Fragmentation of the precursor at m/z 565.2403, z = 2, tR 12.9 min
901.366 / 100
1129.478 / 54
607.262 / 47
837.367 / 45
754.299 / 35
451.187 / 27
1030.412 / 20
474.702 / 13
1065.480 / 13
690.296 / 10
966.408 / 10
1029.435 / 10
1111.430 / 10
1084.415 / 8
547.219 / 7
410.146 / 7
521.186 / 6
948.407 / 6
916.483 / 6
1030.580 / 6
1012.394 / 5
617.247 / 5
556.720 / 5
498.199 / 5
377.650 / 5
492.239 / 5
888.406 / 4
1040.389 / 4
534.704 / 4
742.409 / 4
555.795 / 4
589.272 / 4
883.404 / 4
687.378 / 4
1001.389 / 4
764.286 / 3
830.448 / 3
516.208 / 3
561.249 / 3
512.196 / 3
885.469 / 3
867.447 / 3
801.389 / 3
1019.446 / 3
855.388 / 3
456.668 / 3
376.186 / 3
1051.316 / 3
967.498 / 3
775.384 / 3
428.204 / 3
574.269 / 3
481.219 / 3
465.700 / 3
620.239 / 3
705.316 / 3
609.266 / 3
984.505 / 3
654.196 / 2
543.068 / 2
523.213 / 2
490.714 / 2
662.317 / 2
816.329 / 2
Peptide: VEFM[+15.9949]DDTTR
Probability: 0.99
Mods: oxidation on M4 | Formula: C46H72N12O19S | Calculated mass: 1128.4757 Da | Matched intensity: 64% | Backbone bonds with an ion: 5 of 8 | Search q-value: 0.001 | Protein: 40S ribosomal protein S28 (PDIGIT_LOCUS14919, A0A9W4XRM7) | Location: 31-39 | Protein's organism: Periconia digitata | Residues the ladder does not order: D6-R9
Ions assigned: {"b3": 376.186, "y6^2": 377.650, "y7^2": 451.187, "y4": 492.239, "b4": 523.213, "precursor-NH3^2": 556.720, "y5": 607.262, "b5-H2O": 620.239, "y6-CH4SO": 690.296, "y6": 754.299, "y7-CH4SO": 837.367, "y7": 901.366, "y8-CH4SO": 966.408, "y8-H2O": 1012.394, "y8": 1030.412, "precursor": 1129.478}

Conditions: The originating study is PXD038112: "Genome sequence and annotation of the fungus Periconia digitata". Sample species: Periconia digitata. Recorded for this sample: strain: Y3 (CNCM I-4278); material: mycelium. The digest was prepared with trypsin. Instrument of acquisition: timsTOF Pro.